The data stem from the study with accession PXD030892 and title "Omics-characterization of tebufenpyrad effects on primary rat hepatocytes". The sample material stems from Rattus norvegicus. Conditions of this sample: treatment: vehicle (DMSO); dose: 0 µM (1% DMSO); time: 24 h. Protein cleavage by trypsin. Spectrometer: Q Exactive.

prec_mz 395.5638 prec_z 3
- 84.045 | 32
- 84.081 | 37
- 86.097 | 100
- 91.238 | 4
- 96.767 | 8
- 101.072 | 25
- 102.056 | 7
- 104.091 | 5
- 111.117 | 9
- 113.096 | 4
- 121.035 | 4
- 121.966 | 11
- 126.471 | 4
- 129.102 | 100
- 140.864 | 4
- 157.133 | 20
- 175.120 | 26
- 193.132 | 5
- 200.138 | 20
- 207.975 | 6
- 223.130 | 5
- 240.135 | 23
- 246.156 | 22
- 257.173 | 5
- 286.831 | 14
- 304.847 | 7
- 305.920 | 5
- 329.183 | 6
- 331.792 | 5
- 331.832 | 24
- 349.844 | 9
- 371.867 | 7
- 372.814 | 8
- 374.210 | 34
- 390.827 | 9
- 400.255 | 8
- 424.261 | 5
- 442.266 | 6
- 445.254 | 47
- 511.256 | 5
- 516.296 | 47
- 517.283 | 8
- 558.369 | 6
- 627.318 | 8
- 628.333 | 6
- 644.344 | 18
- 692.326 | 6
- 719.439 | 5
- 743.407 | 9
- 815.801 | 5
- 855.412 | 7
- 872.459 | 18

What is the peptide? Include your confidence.
1) LAKEVQAAQAR (very high, 99%)

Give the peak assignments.
175.120 (y1 +R); 246.156 (y2 +A); 374.210 (y3 +Q); 445.254 (y4 +A); 223.130 (y4++); 516.296 (y5 +A); 644.344 (y6 +Q); 743.407 (y7 +V); 872.459 (y8 +E); 442.266 (b4); 627.318 (y6-NH3); 424.261 (b4-H2O); 157.133 (a2); 200.138 (internal AK); 329.183 (internal AKE); 84.045 (immonium E-H2O); 84.081 (immonium K-NH3); 86.097 (immonium L/I); 101.072 (immonium Q); 102.056 (immonium E)